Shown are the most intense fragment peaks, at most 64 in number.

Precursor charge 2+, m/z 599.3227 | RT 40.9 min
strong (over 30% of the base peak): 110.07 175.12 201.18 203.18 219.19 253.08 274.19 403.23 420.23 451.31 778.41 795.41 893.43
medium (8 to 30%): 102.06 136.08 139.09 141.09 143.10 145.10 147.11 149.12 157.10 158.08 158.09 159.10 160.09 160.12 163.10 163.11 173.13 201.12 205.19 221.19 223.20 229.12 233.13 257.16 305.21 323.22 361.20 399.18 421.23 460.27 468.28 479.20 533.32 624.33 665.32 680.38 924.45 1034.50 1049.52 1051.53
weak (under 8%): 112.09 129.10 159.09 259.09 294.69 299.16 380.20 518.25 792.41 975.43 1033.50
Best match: (+304.21)-DLFDEVR (confidence 99%)
PTMs: an iTRAQ 8-plex tag on the N-terminus
Precursor error: -3.0 ppm
Bonds covered: 6 of 6
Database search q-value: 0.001
Residues whose order the peaks leave open: none
Ion assignments:
- 175.12: y1
- 274.19: y2
- 403.23: y3
- 518.25: y4
- 665.32: y5
- 778.41: y6
- 420.23: b1
- 533.32: b2
- 680.38: b3
- 795.41: b4
- 924.45: b5
- 158.09: y1-17
- 257.16: y2-17
- 102.06: imm. E
- 112.09: imm. R-17
- 305.21: whole tag

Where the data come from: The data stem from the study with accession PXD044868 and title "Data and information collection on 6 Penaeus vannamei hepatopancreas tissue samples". Sample origin: Penaeus vannamei. Conditions of this sample: material: hepatopancreas; treatment: white spot syndrome virus infection; time: 12 h post infection. The peptides result from digestion with trypsin. Measured on Q Exactive HF.